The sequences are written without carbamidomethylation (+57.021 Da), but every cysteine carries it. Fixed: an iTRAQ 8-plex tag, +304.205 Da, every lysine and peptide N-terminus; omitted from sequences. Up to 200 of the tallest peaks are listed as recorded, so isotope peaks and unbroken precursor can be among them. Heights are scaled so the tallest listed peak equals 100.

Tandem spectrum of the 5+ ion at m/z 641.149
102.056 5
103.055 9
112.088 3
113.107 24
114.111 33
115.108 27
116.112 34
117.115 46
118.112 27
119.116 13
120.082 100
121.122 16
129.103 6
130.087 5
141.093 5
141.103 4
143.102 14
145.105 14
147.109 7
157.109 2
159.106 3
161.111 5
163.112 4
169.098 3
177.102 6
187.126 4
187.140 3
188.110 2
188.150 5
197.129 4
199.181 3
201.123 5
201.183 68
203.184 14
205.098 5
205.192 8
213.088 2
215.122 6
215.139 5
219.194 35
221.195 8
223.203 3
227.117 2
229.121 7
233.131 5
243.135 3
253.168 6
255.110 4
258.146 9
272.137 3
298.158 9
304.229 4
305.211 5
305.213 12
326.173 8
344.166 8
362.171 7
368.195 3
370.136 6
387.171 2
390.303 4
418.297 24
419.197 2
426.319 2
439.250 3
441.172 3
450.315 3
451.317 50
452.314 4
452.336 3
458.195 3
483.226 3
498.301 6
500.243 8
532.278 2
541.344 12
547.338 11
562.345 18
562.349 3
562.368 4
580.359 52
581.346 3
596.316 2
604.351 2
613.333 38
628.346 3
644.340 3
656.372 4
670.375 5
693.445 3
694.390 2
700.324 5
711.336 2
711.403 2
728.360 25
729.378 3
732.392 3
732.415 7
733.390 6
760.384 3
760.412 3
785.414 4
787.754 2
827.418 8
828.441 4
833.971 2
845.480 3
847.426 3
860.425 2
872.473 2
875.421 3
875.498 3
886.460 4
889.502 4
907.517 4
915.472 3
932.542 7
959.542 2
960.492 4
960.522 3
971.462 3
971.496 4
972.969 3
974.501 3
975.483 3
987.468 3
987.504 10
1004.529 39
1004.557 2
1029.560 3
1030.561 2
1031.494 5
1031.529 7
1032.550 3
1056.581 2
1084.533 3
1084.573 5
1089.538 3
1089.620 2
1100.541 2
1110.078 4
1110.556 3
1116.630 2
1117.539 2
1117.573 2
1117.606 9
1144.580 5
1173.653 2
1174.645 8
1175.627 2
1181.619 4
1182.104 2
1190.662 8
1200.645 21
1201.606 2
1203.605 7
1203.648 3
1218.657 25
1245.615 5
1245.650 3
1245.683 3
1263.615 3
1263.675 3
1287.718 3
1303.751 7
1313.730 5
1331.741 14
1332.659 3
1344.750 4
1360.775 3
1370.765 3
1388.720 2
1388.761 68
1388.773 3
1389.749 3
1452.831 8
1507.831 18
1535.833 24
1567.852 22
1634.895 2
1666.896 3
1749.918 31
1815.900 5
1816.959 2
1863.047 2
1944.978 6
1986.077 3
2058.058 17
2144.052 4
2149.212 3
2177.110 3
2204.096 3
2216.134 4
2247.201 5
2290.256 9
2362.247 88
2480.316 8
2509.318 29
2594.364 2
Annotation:
- 113.11: reporter ion
- 114.11: reporter ion
- 115.11: reporter ion
- 116.11: reporter ion
- 117.12: reporter ion
- 118.11: reporter ion
- 119.12: reporter ion
- 121.12: reporter ion
- 177.10: GF-CO internal
- 197.13: IT-H2O internal
- 205.10: GF internal
- 215.14: IT internal
- 243.14: IE internal
- 272.14: RD internal
- 305.21: cleaved tag
- 362.17: FVD internal
- 390.30: a1
- 418.30: b1
- 451.32: y1
- 458.20: GERD internal
- 498.30: DLLR internal
- 500.24: LRDD internal
- 547.34: b2
- 562.35: y2-H2O
- 580.36: y2
- 604.35: b3
- 670.38: y8^2+
- 693.45: y3
- 711.40: b16^3+
- 733.39: b4
- 833.97: y11^2+
- 872.47: b5-NH3
- 889.50: b5
- 987.50: b6-NH3
- 1004.53: b6
- 1089.62: a7
- 1117.61: b7
- 1181.62: b18^2+
- 1190.66: a8
- 1200.65: b8-H2O
- 1218.66: b8
- 1303.75: a9
- 1313.73: b9-H2O
- 1331.74: b9
- 1360.78: a10
- 1370.77: b10-H2O
- 1388.76: b10
- 1452.83: y9
- 1507.83: a11
- 1535.83: b11
- 1567.85: y10
- 1634.90: b12
- 1749.92: b13
- 2247.20: b17
- 2362.25: b18
- 2509.32: b19
Suggested sequence: LEGERDITLGFVDLLRDDFIEK (confidence 0.99)
Elemental formula: C130[13C]14H233N35[15N]2O44; Calculated monoisotopic mass: 3200.7543 Da; Backbone bonds with an ion: 20 of 21; Observed mass: 3200.709 Da

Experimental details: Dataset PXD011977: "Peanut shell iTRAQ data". Species of origin: Arachis hypogaea. Experimental condition: run type: fraction series; material: shell; extract: high-pH reversed-phase peptide fraction; itraq channels: mixed treatment conditions. Proteolysis was carried out with trypsin. MS/MS acquired on TripleTOF 5600.